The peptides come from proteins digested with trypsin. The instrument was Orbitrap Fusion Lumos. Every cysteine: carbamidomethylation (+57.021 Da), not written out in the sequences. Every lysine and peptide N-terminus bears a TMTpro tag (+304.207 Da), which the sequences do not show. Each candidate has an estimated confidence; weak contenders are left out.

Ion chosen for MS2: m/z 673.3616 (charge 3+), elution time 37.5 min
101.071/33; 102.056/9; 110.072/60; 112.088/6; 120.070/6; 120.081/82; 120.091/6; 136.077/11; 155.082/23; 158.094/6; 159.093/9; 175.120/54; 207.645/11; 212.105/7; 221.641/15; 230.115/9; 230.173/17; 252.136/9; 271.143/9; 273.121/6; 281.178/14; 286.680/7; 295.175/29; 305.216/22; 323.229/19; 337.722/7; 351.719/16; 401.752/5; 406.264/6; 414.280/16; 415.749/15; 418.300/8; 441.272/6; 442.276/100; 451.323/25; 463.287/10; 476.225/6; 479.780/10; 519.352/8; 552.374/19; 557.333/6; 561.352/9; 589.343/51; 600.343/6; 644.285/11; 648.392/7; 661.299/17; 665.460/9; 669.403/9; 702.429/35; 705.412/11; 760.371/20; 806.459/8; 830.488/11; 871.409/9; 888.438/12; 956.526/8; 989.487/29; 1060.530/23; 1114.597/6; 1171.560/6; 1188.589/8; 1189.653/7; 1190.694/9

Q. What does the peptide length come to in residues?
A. Residue count: 14.

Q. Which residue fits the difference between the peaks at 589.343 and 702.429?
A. The match is leucine or isoleucine (L/I): gap 113.086, residue mass 113.084.

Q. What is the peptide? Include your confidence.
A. HFLQQATQVNAWDR - near certain

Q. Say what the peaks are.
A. 101.071 imm Q, 110.072 imm H, 112.088 imm R-NH3, 120.081 imm F, 158.094 y1-NH3, 159.093 imm W, 175.120 y1, 212.105 int(TQ-H2O), 221.641 b1++, 230.115 int(TQ), 273.121 y2-NH3, 295.175 b2++, 305.216 whole tag, 351.719 b3++, 414.280 a1, 415.749 b4++, 442.276 b1, 476.225 y3, 479.780 b5++, 561.352 a2, 589.343 b2, 644.285 y5-NH3, 702.429 b3, 760.371 y6, 830.488 b4, 871.409 y7-NH3, 888.438 y7, 989.487 y8, 1060.530 y9, 1171.560 y10-NH3, 1188.589 y10

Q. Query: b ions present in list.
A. b1, b2, b3, b4 and b5.

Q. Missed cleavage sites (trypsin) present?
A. No, none.

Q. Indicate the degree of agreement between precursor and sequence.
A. The calculated m/z comes out at 673.3558, for an error of +8.7 ppm.